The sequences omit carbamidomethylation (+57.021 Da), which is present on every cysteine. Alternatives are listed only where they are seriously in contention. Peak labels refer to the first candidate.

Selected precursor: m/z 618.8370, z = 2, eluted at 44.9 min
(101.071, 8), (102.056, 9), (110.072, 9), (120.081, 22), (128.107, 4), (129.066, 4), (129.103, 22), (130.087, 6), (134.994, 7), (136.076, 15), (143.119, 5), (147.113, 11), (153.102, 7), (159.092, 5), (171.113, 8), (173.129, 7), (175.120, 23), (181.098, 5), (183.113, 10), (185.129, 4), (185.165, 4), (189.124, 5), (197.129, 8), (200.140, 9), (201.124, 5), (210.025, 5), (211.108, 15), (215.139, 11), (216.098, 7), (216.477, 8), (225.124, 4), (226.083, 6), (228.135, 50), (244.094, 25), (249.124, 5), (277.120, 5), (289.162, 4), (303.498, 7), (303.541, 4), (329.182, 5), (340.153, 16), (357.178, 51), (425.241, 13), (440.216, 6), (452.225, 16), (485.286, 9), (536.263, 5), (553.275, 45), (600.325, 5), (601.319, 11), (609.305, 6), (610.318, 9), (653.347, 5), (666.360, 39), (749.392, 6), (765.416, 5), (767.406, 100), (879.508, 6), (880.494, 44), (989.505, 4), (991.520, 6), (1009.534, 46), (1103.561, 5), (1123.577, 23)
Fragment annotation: 175.12 [y1] | 289.16 [y2] | 452.23 [y3] | 553.28 [y4] | 666.36 [y5] | 767.41 [y6] | 880.49 [y7] | 1009.53 [y8] | 1123.58 [y9] | 228.14 [b2] | 357.18 [b3] | 749.39 [y6-H2O] | 991.52 [y8-H2O] | 211.11 [b2-NH3] | 340.15 [b3-NH3] | 200.14 [a2] | 329.18 [a3] | 610.32 [parent-NH3 2+] | 197.13 [int LT-H2O] | 215.14 [int LT] | 216.10 [int NE-CO] | 226.08 [int NE-H2O] | 244.09 [int NE] | 102.06 [imm. E] | 136.08 [imm. Y]
Top candidate: INELTLTYNR - 99%
Chemical formula: C54H89N15O18; Monoisotopic mass: 1235.6510 Da; Share of listed intensity explained: 68%; Protein match: ATP synthase gamma chain (atpG, A0ABT6TTS4); Location: 261-270; Measured neutral mass: 1235.659 Da

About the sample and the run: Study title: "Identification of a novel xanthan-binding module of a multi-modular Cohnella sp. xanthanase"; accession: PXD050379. Sample origin: Cohnella sp. Sample details: strain: 56 VKM B-36720; genome: JAZDQE000000000; material: culture supernatant (secretome); extract: in-gel tryptic digest. Protein cleavage by trypsin. Run on Q Exactive HF, fragmented with HCD.